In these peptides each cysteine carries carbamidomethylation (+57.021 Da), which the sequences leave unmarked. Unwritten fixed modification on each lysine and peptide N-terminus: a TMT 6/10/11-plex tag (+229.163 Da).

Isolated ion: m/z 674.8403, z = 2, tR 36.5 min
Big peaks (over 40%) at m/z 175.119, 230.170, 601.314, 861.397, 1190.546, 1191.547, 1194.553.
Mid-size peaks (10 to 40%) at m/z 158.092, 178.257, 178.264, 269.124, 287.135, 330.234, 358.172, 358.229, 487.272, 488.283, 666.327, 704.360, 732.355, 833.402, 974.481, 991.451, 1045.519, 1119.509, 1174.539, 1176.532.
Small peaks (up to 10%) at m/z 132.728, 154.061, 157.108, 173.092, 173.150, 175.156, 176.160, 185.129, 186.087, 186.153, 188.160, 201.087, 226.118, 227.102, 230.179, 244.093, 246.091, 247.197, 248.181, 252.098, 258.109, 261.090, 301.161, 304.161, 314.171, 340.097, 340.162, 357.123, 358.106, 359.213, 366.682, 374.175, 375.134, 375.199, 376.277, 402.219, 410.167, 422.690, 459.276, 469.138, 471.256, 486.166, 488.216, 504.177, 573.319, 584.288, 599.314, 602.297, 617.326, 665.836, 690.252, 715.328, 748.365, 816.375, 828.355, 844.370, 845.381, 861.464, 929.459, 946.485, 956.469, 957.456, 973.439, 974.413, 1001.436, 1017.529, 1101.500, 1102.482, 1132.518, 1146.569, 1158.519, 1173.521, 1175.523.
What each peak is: y1 +R = 175.12; y2 +E = 304.16; y3 +A = 375.20; y4 +L = 488.28; y5 +E = 617.33; y6 +M = 748.37; y8 +EN = 991.45; b1 +Q = 358.23; b2 +E = 487.27; b3 +N = 601.31; b4 +M = 732.36; b5 +E = 861.40; b6 +L = 974.48; b7 +A = 1045.52; y1-18 = 157.11; y1-17 = 158.09; y2-17 = 287.14; y3-17 = 358.17; y4-17 = 471.26; y5-18 = 599.31; y7-17 = 845.38; y8-18 = 973.44; b3-17 = 584.29; b4-17 = 715.33; b5-17 = 844.37; b6-18 = 956.47; b6-17 = 957.46; a1 = 330.23; a2 = 459.28; a3 = 573.32; a4 = 704.36; a5 = 833.40; a6 = 946.49; a7 = 1017.53; p-18^2 = 665.84; p-17^2 = 666.33; int. AE-28 = 173.09; int. LA = 185.13; int. AE = 201.09; int. EN = 244.09; int. NM = 246.09; int. ME = 261.09; int. ELA = 314.17; int. ENM-18 = 357.12; int. MEL = 374.18; int. ENM = 375.13; int. NMEL = 488.22; int. ENME = 504.18; whole tag = 230.17
Likeliest peptide: QENMELAER
Probability correct: 99%
Modified residues: only the fixed ones
Formula: C52[13C]4H94N15[15N]O20S
Theoretical neutral mass: 1347.6656 Da
Error: +0.4 ppm
Intensity explained: 64%
Bonds covered: 8 of 8
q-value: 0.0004
Order not fixed by the main ion series: none

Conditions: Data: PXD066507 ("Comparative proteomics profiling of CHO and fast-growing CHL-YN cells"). The analysed material came from Cricetulus griseus. Conditions of this sample: tmt channels: CHO-K1-IgG cells, CHL-YN-IgG cells, lung tissue (triplicates); fraction: 23. For digestion, trypsin was used. The spectra come from Orbitrap Fusion Lumos, and fragmentation was by HCD.